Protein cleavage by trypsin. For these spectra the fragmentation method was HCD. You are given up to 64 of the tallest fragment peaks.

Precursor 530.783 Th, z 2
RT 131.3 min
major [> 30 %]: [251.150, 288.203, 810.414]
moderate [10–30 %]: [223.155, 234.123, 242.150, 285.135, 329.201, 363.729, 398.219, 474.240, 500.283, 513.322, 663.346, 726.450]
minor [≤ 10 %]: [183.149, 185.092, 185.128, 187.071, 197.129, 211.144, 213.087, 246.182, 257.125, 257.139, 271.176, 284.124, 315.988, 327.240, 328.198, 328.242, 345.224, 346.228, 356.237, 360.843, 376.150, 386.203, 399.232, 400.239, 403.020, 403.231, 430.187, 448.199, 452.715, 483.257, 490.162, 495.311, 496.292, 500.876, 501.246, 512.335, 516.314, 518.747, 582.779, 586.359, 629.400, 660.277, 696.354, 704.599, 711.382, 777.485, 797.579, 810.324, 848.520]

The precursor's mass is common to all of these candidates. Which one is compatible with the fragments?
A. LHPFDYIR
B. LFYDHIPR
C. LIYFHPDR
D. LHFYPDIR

Select D (LHFYPDIR).

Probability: 0.99
Ions assigned: int. PD-CO at 185.09, int. PD at 213.09, a2 at 223.16, b2 at 251.15, int. HF-CO at 257.14, y2-NH3 at 271.18, int. HF at 285.14, y2 at 288.20, int. YPD at 376.15, y3-NH3 at 386.20, b3 at 398.22, y3 at 403.23, int. HFY at 448.20, y7^2+ at 474.24, y4-NH3 at 483.26, y4 at 500.28, y5 at 663.35, y6 at 810.41